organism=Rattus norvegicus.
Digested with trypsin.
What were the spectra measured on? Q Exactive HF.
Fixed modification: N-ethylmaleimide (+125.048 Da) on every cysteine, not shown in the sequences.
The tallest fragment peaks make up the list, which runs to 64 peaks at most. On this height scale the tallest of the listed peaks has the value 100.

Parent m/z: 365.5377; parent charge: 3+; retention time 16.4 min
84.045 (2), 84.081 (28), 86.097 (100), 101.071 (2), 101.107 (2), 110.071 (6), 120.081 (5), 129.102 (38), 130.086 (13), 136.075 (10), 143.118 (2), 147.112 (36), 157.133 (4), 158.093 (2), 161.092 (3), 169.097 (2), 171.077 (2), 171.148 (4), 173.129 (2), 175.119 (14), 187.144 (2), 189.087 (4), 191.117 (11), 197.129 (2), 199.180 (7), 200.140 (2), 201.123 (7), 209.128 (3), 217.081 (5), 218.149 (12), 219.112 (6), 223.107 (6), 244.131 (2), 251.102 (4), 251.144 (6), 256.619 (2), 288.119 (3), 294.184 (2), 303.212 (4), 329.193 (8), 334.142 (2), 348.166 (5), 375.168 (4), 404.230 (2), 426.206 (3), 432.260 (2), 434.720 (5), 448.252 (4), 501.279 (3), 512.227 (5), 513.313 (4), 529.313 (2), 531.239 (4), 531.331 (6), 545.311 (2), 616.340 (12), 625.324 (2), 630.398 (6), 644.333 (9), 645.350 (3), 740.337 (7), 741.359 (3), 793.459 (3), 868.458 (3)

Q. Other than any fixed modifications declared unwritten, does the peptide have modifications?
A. None.

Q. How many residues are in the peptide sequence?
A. Peptide length = 8 residues.

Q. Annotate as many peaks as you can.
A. 147.112: y1, 375.168: y2, 512.227: y3, 256.619: y3^2+, 740.337: y5, 434.720: y6^2+, 129.102: y1-H2O, 130.086: y1-NH3, 426.206: y6-NH3^2+, 199.180: a2, 84.081: imm(K-NH3), 86.097: imm(L/I), 101.107: imm(K), 110.071: imm(H)

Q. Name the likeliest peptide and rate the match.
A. IIKDIHCK
Assignment confidence: almost certain

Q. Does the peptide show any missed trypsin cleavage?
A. Yes, 1: after K3.

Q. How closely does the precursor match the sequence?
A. Using the theoretical m/z of 365.5391, one obtains an error of -3.8 ppm.

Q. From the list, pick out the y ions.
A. y1, y2, y3, y5 and y6.